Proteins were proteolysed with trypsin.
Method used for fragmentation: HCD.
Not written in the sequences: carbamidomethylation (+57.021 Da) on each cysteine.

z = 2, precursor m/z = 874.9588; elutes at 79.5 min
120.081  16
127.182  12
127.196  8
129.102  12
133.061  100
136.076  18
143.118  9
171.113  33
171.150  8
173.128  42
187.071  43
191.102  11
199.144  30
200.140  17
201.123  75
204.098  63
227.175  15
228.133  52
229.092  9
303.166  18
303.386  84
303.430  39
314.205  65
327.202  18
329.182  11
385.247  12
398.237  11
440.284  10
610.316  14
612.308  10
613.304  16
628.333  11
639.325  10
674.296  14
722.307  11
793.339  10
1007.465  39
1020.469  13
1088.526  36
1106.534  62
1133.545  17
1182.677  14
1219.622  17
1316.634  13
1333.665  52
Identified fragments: [(133.061, "y1"), (136.076, "imm. Y"), (143.118, "internal-VA-CO"), (171.113, "internal-VA"), (173.128, "a2"), (187.071, "y2-NH3"), (200.140, "internal-LN-CO"), (201.123, "b2"), (204.098, "y2"), (227.175, "internal-LL"), (228.133, "internal-LN"), (303.166, "y3"), (314.205, "b3"), (327.202, "internal-VLN"), (385.247, "b4"), (398.237, "y4-H2O"), (440.284, "internal-VLNI"), (610.316, "b7-H2O"), (628.333, "b7"), (1007.465, "b10"), (1088.526, "b11-H2O"), (1106.534, "b11"), (1219.622, "b12"), (1316.634, "b13-NH3"), (1333.665, "b13")]
Peptide: SLLAGGEYTDVLNIVAN (almost certain)
Monoisotopic mass: 1747.8992 Da
Intensity explained: 70%
Backbone bonds with an ion: 11 of 16
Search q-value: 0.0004
Measured neutral mass: 1747.903 Da
Peptide ends: one end was not made by the enzyme
Stretches of unproven order: S1-L2, G5-E7, Y8-D10